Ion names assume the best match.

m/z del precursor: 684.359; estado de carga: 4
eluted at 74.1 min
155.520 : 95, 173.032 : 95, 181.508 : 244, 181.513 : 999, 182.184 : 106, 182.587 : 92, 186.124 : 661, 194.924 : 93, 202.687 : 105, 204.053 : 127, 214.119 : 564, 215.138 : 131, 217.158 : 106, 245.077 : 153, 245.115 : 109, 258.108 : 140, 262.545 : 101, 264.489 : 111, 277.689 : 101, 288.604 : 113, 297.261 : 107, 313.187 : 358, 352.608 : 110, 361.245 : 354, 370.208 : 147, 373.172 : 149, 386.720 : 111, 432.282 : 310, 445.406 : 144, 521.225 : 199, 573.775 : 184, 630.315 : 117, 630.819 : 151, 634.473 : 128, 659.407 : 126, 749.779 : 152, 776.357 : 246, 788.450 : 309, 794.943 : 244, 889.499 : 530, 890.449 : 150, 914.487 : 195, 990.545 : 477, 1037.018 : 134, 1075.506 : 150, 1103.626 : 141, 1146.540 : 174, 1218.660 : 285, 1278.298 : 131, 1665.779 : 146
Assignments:
a(2): 186.124
b(2): 214.119
y(8): 889.499
y(9): 990.545
b(3): 313.187
y(3): 361.245
y(4): 432.282
y(7): 788.450
y(11): 1218.660
b(8): 776.357
y(15)^2+: 794.943
y(18)-H2O^2+: 914.487
b(12): 1146.540
b(11): 1075.506
internal GDSL: 373.172
b(4): 370.208
y(10): 1103.626
internal EQ: 258.108
internal LT: 215.138
y(6): 659.407
Call: NVVGFGDSLGEALSGLDLTTEQVATLK - secure
Modified residues: none | Monoisotopic mass: 2733.4073 Da

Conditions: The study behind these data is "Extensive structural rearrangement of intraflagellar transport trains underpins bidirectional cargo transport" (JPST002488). The specimen is from Chlamydomonas reinhardtii. Experimental condition: strain: CC-4422 (dhc1b-3, mt+); genotype: dhc1b-3 temperature-sensitive dynein-2 heavy chain mutant; material: cilia; treatment: 34 °C for 10 hours, in situ DSSO cross-linking; medium: Tris-acetate-phosphate (TAP); extract: DSSO cross-linked peptides, size exclusion chromatography fraction; fraction: SEC A4. The digestion used trypsin. Mass spectrometer used: Orbitrap Eclipse.